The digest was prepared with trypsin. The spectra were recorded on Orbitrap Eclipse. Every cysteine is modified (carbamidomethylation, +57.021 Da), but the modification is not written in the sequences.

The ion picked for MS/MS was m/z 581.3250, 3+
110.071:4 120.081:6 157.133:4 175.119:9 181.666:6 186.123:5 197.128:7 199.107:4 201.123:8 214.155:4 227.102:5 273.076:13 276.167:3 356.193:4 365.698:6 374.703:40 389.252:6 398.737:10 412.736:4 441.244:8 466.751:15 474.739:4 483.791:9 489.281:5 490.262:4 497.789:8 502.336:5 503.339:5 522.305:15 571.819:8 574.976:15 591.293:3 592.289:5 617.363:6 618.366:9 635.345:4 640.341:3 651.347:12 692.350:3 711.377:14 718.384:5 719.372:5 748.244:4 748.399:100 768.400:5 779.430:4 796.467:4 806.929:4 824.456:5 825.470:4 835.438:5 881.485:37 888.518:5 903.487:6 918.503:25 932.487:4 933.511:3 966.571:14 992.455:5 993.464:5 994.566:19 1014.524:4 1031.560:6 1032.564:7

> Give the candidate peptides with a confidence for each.
KRPEEAIGLPETFVR
P(correct): 0.99
Also possible: none found

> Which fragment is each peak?
120.08	imm(F)
175.12	y1+
199.11	internal PE-CO
227.10	internal PE
356.19	b6++
365.70	y6-H2O++
374.70	y6++
412.74	b7++
441.24	b8++
489.28	b9-NH3++
497.79	b9++
522.31	y4+
640.34	b5+
651.35	y5+
711.38	b6+
748.40	y6+
796.47	a7+
824.46	b7+
881.49	b8+
918.50	y8+
966.57	a9+
994.57	b9+